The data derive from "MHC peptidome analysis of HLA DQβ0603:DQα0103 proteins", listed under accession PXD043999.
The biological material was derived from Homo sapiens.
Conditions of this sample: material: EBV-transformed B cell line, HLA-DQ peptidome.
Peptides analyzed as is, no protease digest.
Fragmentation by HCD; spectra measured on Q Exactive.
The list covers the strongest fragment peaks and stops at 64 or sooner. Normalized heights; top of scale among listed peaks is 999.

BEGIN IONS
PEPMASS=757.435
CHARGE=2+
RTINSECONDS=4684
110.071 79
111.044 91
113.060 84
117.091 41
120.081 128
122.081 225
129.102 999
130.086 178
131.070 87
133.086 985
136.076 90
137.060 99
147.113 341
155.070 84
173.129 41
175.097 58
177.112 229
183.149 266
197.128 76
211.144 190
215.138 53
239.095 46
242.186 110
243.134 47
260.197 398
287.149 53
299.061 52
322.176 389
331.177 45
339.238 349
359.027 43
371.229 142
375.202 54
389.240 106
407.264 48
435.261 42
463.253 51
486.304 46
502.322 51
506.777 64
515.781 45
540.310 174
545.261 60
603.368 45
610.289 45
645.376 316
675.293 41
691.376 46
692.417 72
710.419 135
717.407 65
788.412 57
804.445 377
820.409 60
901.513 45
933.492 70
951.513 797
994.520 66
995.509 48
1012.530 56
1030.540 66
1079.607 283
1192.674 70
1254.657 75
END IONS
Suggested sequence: [Gln->pyro-Glu]-QLPLKFSNTLELK
Probability: 99%
Modifications: cyclisation to pyroglutamate on the N-terminus | Molecular formula: C71H116N16O20 | Calculated mass: 1512.8552 Da | Share of listed intensity explained: 67% | Bonds covered: 11 of 12 | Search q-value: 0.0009 | Order not shown by the fragments: Q1-L2
Peak annotations: y1-H2O+ = 129.102, y8+ = 951.513, y2+ = 260.197, b3+ = 322.176, y7+ = 804.445, int. PLK = 339.238, y1+ = 147.113, y11++ = 645.376, y9+ = 1079.607, int. LP-CO = 183.149, int. LP = 211.144, y1-NH3+ = 130.086, y9++ = 540.310, y3-H2O+ = 371.229, b6+ = 710.419, imm F = 120.081, y2-H2O+ = 242.186, y3+ = 389.240, a2+ = 197.128, b11+ = 1254.657, b6-H2O+ = 692.417, y8-H2O+ = 933.492, y6+ = 717.407, b9++ = 506.777, int. TL = 215.138, y4+ = 502.322, b9-NH3+ = 995.509, a4+ = 407.264, int. LE = 243.134, int. PLKF = 486.304, y5+ = 603.368, b4+ = 435.261